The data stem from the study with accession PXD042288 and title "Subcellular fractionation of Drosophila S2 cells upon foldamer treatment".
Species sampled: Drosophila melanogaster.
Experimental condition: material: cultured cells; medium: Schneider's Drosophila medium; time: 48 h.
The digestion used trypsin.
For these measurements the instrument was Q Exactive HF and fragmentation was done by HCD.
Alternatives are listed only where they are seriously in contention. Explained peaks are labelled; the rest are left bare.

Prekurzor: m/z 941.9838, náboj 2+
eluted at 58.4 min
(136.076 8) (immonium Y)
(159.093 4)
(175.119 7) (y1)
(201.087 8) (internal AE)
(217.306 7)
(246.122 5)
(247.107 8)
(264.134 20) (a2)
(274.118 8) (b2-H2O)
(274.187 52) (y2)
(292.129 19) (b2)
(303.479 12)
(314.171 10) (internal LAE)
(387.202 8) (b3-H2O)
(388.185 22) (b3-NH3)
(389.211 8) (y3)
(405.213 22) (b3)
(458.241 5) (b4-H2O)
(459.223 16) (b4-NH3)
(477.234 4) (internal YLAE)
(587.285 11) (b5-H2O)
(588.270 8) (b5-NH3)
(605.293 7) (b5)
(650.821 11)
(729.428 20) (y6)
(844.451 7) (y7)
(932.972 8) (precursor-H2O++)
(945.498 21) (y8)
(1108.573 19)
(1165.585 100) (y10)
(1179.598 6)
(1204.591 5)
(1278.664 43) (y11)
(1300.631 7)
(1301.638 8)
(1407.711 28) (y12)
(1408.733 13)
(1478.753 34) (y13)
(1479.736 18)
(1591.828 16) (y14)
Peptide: QYLAEIGYTDNIIDVR
ID confidence: 99%
PTMs: none; Formula: C84H131N21O28; Calculated monoisotopic mass: 1881.9472 Da; Protein match: Connector of kinase to AP-1, isoform E (Cka, D3DML3); Neutral mass: 1881.953 Da; Stretches of unproven order: Q1-Y2, G7-Y8, N11-I13